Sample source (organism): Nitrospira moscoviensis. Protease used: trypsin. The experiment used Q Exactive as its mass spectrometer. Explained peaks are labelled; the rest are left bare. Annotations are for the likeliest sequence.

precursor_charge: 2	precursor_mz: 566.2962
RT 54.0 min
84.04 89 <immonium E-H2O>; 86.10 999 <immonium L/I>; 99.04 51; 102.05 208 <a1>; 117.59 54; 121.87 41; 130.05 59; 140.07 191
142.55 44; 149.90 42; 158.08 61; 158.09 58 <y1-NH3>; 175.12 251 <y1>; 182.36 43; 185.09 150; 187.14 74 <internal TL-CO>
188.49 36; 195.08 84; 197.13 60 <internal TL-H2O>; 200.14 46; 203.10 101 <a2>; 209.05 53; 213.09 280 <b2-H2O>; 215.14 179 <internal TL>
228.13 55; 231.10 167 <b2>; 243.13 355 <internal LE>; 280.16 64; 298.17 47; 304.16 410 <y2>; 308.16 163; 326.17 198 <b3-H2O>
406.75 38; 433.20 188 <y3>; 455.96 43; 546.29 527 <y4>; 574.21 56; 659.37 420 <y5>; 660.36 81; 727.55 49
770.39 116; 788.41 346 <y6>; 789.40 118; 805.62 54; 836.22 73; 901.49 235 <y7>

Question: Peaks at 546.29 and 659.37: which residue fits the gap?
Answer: Taking the difference yields 113.08, in agreement with leucine or isoleucine (L/I), residue mass 113.08.

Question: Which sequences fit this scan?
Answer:
1. ETLEILEER (99%)

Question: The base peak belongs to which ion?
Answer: The ion immonium L/I accounts for m/z 86.10: the immonium ion of leucine or isoleucine.